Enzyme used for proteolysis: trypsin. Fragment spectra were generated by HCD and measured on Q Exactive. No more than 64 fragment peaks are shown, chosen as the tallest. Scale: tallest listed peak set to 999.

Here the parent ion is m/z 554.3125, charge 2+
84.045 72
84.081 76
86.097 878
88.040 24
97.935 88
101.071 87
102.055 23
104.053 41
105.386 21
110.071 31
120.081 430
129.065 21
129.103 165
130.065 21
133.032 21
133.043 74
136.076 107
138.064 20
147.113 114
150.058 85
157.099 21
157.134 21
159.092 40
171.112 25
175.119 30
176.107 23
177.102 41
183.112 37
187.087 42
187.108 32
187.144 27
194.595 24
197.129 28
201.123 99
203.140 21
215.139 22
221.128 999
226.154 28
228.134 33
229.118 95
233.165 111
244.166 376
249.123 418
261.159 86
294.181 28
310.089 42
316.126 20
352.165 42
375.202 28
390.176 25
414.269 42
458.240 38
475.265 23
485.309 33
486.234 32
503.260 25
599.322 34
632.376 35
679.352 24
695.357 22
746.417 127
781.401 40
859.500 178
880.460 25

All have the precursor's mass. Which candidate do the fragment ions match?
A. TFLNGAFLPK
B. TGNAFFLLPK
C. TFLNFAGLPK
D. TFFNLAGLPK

C, that is, TFLNFAGLPK. Per candidate, the matched b and y ions number 6 for A, 2 for B, 8 for C and 6 for D.

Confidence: almost certain, 99%
Assignments: 221.128 is a2 | 86.097 is imm. L/I | 120.081 is imm. F | 249.123 is b2 | 244.166 is y2 | 859.500 is y8 | 129.103 is y1-H2O | 746.417 is y7 | 147.113 is y1 | 233.165 is int(FL-CO) | 101.071 is int(AG-CO) | 261.159 is int(FL) | 84.081 is imm. K-NH3 | 414.269 is y4 | 458.240 is b4-H2O | 632.376 is y6 | 228.134 is int(LN) | 485.309 is y5 | 226.154 is y2-H2O | 375.202 is int(FLN) | 390.176 is int(NFAG) | 171.112 is int(GL) | 129.065 is int(AG)